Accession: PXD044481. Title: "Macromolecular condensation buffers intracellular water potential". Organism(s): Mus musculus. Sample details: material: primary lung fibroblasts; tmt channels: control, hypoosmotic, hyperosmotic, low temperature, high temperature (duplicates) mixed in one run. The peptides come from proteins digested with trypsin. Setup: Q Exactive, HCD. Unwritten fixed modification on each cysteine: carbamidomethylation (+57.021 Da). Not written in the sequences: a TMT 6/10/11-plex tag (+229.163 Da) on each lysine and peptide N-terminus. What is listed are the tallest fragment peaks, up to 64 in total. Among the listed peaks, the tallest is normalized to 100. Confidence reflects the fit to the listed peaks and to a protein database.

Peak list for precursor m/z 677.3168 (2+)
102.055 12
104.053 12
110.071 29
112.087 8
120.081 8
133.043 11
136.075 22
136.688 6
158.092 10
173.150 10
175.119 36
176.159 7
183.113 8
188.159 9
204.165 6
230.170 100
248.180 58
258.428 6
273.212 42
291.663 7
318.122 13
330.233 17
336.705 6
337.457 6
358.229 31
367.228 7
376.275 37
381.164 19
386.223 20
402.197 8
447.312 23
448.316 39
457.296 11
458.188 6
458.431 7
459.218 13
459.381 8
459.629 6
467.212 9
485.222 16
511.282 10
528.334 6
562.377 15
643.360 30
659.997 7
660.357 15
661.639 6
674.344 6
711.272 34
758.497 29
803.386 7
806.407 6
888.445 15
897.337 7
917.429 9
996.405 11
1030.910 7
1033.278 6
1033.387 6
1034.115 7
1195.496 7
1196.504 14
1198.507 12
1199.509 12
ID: QVADMNMCR
Posterior probability: 99%
Other possibilities: none found
Elemental formula: C50[13C]4H93N16[15N]O17S3
Theoretical neutral mass: 1352.6202 Da
Error: -0.9 ppm
Matched intensity: 35%
Bond coverage: 6 of 8
Precursor neutral mass: 1352.619 Da
Stretches of unproven order: M5-N6, M7-C8
Labelled peaks: {"tag ion": 230.170, "y1": 175.119, "y5": 711.272, "b1": 358.229, "b4": 643.360, "a1": 330.233, "b6": 888.445, "y2-NH3": 318.122, "immonium M": 104.053, "b2": 457.296, "immonium C(cam)": 133.043, "y8": 996.405, "y1-NH3": 158.092, "immonium R-NH3": 112.087, "y7": 897.337, "b3": 528.334}